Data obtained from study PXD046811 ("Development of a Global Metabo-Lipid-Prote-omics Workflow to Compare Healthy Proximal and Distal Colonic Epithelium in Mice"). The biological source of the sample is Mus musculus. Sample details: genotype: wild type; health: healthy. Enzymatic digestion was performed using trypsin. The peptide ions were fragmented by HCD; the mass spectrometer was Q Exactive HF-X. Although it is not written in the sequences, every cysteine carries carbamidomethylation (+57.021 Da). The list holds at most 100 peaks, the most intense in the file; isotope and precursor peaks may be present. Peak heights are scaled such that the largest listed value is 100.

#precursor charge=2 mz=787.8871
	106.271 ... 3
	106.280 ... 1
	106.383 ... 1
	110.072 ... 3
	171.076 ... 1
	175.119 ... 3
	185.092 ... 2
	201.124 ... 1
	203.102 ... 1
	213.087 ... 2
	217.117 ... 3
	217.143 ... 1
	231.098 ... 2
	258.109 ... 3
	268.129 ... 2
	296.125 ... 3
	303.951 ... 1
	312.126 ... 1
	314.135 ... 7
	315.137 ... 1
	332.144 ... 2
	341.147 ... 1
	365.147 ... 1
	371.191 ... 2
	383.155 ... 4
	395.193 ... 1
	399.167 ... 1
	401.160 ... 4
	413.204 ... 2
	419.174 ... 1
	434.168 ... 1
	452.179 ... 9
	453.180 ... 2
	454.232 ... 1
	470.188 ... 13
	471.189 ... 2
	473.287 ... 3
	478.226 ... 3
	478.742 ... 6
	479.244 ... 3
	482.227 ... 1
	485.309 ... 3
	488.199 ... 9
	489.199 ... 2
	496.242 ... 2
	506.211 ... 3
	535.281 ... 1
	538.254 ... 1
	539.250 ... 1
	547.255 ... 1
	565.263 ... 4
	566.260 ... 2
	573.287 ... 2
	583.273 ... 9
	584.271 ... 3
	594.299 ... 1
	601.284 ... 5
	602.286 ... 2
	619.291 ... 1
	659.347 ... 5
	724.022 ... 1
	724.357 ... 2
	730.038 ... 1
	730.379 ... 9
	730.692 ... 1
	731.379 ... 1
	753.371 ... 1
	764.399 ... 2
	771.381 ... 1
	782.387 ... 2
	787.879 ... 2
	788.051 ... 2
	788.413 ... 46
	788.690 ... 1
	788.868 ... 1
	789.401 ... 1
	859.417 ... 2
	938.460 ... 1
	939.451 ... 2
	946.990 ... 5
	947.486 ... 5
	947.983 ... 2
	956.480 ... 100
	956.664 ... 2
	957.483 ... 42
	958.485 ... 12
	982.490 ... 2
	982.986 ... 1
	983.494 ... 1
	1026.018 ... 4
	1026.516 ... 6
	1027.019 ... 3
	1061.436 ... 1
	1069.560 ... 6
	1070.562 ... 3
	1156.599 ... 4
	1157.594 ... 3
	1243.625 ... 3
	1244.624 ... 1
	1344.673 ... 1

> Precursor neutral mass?
In daltons, 1573.760, from (m/z − 1.00728) × 2.

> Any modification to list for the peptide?
No reportable modification.

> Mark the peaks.
175.119 [y1 +R] | 473.287 [y4 +GQI] | 659.347 [y6 +GE] | 730.379 [y7 +A] | 859.417 [y8 +E] | 956.480 [y9 +P] | 478.742 [y9^2] | 1069.560 [y10 +I] | 535.281 [y10^2] | 1156.599 [y11 +S] | 1243.625 [y12 +S] | 1344.673 [y13 +T] | 231.098 [b2 +ET] | 332.144 [b3 +T] | 419.174 [b4 +S] | 506.211 [b5 +S] | 619.291 [b6 +I] | 938.460 [y9-H2O] | 939.451 [y9-NH3] | 213.087 [b2-H2O] | 314.135 [b3-H2O] | 401.160 [b4-H2O] | 488.199 [b5-H2O] | 601.284 [b6-H2O] | 203.102 [a2] | 787.879 [parent^2] | 201.124 [internal-SI] | 258.109 [internal-EAG] | 315.137 [b3-H2O iso1] | 479.244 [y9^2 iso1] | 489.199 [b5-H2O iso1] | 602.286 [b6-H2O iso1] | 731.379 [y7 iso1] | 957.483 [y9 iso1] | 958.485 [y9 iso2] | 1070.562 [y10 iso1] | 1157.594 [y11 iso1] | 1244.624 [y12 iso1]

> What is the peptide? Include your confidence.
#1 ETTSSIPEAGEGQIR: firm

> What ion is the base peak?
m/z 956.480 is y9: the last 9 residues (PEAGEGQIR), charge 1+.